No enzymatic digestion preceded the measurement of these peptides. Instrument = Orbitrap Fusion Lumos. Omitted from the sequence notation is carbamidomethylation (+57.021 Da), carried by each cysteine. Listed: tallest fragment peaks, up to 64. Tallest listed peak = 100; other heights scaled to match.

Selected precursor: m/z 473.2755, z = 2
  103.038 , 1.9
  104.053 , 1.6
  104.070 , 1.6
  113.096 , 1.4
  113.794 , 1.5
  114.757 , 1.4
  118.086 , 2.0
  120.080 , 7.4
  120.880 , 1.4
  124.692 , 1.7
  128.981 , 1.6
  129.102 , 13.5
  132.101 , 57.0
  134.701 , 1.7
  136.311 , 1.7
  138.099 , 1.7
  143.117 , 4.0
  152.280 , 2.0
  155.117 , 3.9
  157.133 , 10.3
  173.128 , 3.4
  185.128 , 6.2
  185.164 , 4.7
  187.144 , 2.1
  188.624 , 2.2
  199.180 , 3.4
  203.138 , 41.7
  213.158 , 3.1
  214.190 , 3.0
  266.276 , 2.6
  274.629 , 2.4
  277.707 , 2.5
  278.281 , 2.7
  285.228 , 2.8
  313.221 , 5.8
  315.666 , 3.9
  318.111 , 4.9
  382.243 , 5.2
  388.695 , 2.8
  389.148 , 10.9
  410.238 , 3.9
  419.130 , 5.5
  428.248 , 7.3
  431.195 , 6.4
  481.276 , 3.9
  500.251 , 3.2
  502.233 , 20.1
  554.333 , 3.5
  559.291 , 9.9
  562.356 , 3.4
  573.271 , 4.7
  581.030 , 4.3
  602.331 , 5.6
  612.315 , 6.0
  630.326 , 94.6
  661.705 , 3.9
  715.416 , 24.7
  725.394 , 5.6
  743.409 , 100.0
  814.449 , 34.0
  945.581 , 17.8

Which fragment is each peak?
104.053: M immonium; 132.101: y(1); 185.128: y(2)-H2O; 203.138: y(2); 214.190: a(2); 285.228: a(3); 313.221: b(3); 315.666: b(6)(2+); 318.111: internal ADM; 389.148: internal ADMA; 410.238: b(4)-H2O; 428.248: b(4); 431.195: internal LADM; 559.291: b(5); 602.331: a(6); 612.315: b(6)-H2O; 630.326: b(6); 715.416: a(7); 725.394: b(7)-H2O; 743.409: b(7); 814.449: b(8)

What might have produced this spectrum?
{"KLADMALAL": "99%"}